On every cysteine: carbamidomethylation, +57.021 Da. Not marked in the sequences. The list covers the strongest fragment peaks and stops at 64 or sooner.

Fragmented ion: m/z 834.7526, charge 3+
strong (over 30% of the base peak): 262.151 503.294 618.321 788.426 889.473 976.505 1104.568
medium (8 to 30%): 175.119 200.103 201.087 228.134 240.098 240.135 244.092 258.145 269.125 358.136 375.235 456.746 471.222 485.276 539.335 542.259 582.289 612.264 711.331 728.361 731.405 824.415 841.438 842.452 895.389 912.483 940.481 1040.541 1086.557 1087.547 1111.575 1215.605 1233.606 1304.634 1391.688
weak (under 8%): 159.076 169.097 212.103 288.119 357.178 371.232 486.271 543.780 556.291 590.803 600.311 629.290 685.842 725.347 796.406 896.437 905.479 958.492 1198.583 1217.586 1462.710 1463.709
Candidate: VSALNNEIAQASAEQSTGIDQISR
Probability: 99%
Modified residues: none; Molecular formula: C102H172N32O41; Intensity explained: 83%; Backbone bonds with an ion: 20 of 23; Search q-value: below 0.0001; Protein match: Methyl-accepting chemotaxis protein (trg, Q6MJZ4); Residues: 438-461; Order not shown by the fragments: V1-A3, N6-E7
Peak labels:
int SA: 159.076
b2-H2O+: 169.097
y1+: 175.119
int AQ: 200.103
int AE: 201.087
int LN: 228.134
b3-H2O+: 240.135
int NE: 244.092
b3+: 258.145
y2+: 262.151
int SAE: 288.119
int NEI: 357.178
int NNE: 358.136
b4+: 371.232
y3+: 375.235
int LNNE: 471.222
b5+: 485.276
y4-NH3+: 486.271
y4+: 503.294
y10-H2O++: 543.780
b6-NH3+: 582.289
y5-H2O+: 600.311
y5+: 618.321
b7-NH3+: 711.331
b7+: 728.361
y6+: 731.405
y7+: 788.426
b8-NH3+: 824.415
b8+: 841.438
y8+: 889.473
b9+: 912.483
y9-H2O+: 958.492
y9+: 976.505
b10+: 1040.541
y10-H2O+: 1086.557
y10-NH3+: 1087.547
y10+: 1104.568
b11+: 1111.575
y11-H2O+: 1215.605
y11+: 1233.606
y12+: 1304.634
y13+: 1391.688
y14+: 1462.710
y14+ isotope: 1463.709

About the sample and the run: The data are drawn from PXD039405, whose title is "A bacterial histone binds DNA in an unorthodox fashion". Sample conditions: organism: Bdellovibrio bacteriovorus; material: cells; extract: whole cell extract; method: Q Exactive, HCD, 120 min gradient. Digested with trypsin. Fragmentation | HCD.